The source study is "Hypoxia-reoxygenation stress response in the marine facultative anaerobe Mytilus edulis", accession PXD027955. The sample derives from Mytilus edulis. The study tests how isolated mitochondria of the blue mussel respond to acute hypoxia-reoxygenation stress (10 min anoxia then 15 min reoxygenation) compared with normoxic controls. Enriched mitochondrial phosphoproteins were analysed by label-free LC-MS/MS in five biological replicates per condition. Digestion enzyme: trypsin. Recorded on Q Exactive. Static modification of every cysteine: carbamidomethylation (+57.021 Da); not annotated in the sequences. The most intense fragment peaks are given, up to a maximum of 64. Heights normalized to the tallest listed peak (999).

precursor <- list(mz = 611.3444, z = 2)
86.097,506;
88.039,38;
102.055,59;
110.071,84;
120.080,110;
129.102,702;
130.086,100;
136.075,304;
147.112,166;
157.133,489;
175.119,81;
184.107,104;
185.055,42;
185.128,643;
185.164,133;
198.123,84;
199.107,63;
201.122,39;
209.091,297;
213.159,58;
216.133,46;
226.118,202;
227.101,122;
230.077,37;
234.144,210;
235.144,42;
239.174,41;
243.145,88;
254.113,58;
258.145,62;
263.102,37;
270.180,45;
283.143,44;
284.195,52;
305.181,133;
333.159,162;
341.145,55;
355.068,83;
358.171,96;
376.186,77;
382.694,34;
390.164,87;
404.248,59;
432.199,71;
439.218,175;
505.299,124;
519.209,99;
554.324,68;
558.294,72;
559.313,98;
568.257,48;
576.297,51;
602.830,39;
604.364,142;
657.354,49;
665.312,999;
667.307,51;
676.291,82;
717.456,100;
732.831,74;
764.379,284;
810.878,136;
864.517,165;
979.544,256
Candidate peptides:
1. NKDFIVTVASK - very strong, 99%
PTMs: none; Calculated monoisotopic mass: 1220.6765 Da; Error: -1.8 ppm; Explained intensity: 39%; Bonds covered: 10 of 10; Source protein: AASS (MEDL_1587, A0A8S3PRE3); Position in protein: 513-523
Peak assignments: 129.102 -> y(1)-H2O, 86.097 -> L/I immonium, 979.544 -> y(9), 234.144 -> y(2), 226.118 -> b(2)-NH3, 147.112 -> y(1), 864.517 -> y(8), 604.364 -> y(6), 305.181 -> y(3), 505.299 -> y(5), 120.080 -> F immonium, 130.086 -> y(1)-NH3, 717.456 -> y(7), 358.171 -> b(3), 243.145 -> b(2), 376.186 -> internal DFI, 554.324 -> y(10)++, 258.145 -> internal VAS, 404.248 -> y(4), 341.145 -> b(3)-NH3, 216.133 -> y(2)-H2O, 602.830 -> precursor-NH3++, 88.039 -> D immonium